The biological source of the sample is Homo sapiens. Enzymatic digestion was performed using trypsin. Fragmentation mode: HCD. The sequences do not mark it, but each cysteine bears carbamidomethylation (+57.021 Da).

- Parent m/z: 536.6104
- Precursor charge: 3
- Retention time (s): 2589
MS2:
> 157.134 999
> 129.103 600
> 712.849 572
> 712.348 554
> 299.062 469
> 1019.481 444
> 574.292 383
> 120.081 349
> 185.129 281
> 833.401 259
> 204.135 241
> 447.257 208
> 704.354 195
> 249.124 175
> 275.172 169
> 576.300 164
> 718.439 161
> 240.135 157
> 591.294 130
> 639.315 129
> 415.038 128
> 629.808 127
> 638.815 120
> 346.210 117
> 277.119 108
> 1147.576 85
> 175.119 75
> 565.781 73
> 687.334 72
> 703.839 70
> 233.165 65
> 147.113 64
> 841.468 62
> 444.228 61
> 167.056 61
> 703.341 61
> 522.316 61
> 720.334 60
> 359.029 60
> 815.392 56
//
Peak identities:
- 147.113: y1
- 204.135: y2
- 275.172: y3
- 346.210: y4
- 447.257: y5
- 576.300: y6
- 704.354: y7
- 833.401: y8
- 1019.481: y9
- 1147.576: y10
- 574.292: y10^2+
- 638.815: y11^2+
- 712.348: y12^2+
- 185.129: b2
- 129.103: y1-H2O
- 687.334: y7-NH3
- 815.392: y8-H2O
- 565.781: y10-NH3^2+
- 629.808: y11-H2O^2+
- 703.341: y12-H2O^2+
- 703.839: y12-NH3^2+
- 157.134: a2
- 249.124: int(FE-CO)
- 277.119: int(FE)
- 444.228: int(EKW)
- 591.294: int(FEKW)
- 120.081: Imm-F
- 639.315: y11^2+ iso1
- 712.849: y12^2+ iso1
Rank 1: ALFEKWEQETAAGK
ID confidence: almost certain
Modified residues: none
Formula: C73H110N18O23
Calculated mass: 1606.7991 Da
Protein: Smoothelin-like protein 2 (SMTNL2, Q2TAL5)
Position in protein: 317-330
Protein's organism: Homo sapiens
Observed mass: 1606.809 Da